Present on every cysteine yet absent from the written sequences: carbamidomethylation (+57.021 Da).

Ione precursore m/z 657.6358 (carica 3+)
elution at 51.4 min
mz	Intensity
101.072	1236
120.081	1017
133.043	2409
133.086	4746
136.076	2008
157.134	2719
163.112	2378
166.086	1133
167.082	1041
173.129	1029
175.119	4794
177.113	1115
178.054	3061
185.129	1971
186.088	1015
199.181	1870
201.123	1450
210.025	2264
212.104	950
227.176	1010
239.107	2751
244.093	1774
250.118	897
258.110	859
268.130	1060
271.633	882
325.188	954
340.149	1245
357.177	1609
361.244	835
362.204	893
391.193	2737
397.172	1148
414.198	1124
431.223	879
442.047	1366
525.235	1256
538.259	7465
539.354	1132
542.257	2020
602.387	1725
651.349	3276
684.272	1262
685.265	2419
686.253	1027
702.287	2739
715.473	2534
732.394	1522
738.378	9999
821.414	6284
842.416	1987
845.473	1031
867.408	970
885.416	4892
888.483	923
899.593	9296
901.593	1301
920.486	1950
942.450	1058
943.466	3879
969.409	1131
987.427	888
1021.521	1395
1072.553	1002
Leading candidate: QDLGQCPSTVM[Oxidation]SLFTDR - firm
Elemental formula: C81H131N23O30S2
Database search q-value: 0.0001
Order taken from the database: Q1-D2, P7-T9, T15-D16
Ions assigned: 738.378 (y(6)), 538.259 (y(4)), 821.414 (y(7)-CH4SO), 885.416 (y(7)), 175.119 (y(1)), 651.349 (y(5)), 702.287 (b(6)), 391.193 (y(3)), 685.265 (b(6)-NH3), 133.043 (imm(C(cam))), 542.257 (b(5)), 920.486 (y(8)-CH4SO), 244.093 (b(2)), 357.177 (b(3)), 201.123 (int TV), 684.272 (b(6)-H2O), 525.235 (b(5)-NH3), 340.149 (b(3)-NH3), 101.072 (a(1)), 397.172 (b(4)-NH3), 969.409 (b(9)-H2O), 414.198 (b(4)), 173.129 (int TV-CO), 120.081 (imm(F)), 186.088 (int GQ), 867.408 (y(7)-H2O), 987.427 (b(9))

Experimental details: Proteins were subjected to digestion with trypsin. Acquisition details: instrument Q Exactive, fragmentation HCD.